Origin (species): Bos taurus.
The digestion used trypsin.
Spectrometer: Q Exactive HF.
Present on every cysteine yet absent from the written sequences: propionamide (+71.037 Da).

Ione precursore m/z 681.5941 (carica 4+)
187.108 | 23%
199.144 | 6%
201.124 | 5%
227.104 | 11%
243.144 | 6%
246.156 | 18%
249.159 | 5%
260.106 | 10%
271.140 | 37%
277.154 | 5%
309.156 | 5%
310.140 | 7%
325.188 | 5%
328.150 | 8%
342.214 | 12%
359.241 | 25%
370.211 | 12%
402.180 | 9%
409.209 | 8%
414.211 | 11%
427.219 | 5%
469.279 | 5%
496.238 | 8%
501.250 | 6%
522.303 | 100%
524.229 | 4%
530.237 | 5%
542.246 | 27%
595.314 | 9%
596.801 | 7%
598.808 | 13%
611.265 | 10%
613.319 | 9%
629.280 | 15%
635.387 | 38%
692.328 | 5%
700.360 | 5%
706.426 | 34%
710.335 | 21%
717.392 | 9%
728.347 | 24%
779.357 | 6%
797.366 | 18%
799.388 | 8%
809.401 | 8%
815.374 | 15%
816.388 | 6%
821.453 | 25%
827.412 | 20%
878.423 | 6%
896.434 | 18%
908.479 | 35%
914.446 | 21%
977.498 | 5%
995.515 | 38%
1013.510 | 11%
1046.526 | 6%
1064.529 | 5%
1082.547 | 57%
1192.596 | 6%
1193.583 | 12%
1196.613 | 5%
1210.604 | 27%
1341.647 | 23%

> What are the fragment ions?
246.156  y2 +AR
359.241  y3 +L
522.303  y4 +Y
635.387  y5 +I
706.426  y6 +A
821.453  y7 +D
908.479  y8 +S
995.515  y9 +S
1082.547  y10 +S
1210.604  y11 +Q
1341.647  y12 +M
187.108  b2 +VS
613.319  b6
728.347  b7 +D
815.374  b8 +S
914.446  b9 +V
1013.510  b10 +V
342.214  y3-NH3
977.498  y9-H2O
1064.529  y10-H2O
1192.596  y11-H2O
1193.583  y11-NH3
596.801  y11-H2O 2+
496.238  b5-H2O
595.314  b6-H2O
710.335  b7-H2O
797.366  b8-H2O
896.434  b9-H2O
199.144  VV internal
201.124  TV internal
227.104  PE internal
249.159  IY-CO internal
260.106  MQ internal
271.140  VGN internal
277.154  IY internal
310.140  PET-H2O internal
328.150  PET internal
370.211  VVGN internal
402.180  GNVM internal
427.219  PETV internal
542.246  PETVD internal
629.280  PETVDS internal

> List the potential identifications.
VSPETVDSVVVGNVMQSSSDAIYLAR (confidence 99%)

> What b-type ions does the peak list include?
b2, b6, b7, b8, b9 and b10.

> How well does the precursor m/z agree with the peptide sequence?
The theoretical m/z is 681.5944, which gives an error of -0.4 ppm.

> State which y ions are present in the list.
y2, y3, y4, y5, y6, y7, y8, y9, y10, y11 and y12.

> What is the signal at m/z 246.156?
Identity of m/z 246.156: y2 - the last 2 residues (AR), charge 1+.